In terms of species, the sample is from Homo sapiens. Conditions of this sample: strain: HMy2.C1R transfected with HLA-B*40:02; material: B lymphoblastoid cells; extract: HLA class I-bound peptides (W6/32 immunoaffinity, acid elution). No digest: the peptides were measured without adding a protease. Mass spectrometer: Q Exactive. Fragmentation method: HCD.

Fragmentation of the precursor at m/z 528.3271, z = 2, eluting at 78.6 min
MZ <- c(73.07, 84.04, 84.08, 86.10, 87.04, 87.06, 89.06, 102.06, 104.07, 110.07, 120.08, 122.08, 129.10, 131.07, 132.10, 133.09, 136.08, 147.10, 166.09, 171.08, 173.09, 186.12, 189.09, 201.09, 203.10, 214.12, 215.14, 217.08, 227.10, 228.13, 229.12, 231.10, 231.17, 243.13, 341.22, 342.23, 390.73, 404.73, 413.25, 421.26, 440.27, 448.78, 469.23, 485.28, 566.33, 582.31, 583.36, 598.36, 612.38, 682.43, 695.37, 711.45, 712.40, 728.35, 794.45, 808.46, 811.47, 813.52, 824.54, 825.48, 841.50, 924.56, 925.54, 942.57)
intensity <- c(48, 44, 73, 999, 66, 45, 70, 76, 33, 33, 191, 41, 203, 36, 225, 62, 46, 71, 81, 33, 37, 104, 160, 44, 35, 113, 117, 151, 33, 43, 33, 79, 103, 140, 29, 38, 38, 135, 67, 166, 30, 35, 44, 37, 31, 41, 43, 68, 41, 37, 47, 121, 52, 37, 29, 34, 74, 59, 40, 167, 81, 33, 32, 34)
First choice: IEKNLINVL (confidence 0.60) / LELARELVL (confidence 0.40)
Different peptides fit this precursor.
Observed mass: 1054.640 Da
Interpreted peaks, assuming the first: 84.04 Imm-E-H2O | 84.08 Imm-K-NH3 | 86.10 Imm-L/I | 87.06 Imm-N | 102.06 Imm-E | 132.10 y1 | 186.12 internal NV-CO | 214.12 internal NV | 215.14 a2 | 228.13 internal NL | 231.17 y2 | 243.13 b2 | 341.22 internal NLI | 404.73 b7-NH3^2 | 413.25 b7^2 | 485.28 b4 | 598.36 b5 | 711.45 b6 | 808.46 b7-NH3 | 813.52 y7 | 825.48 b7 | 924.56 b8 | 925.54 y8-NH3 | 942.57 y8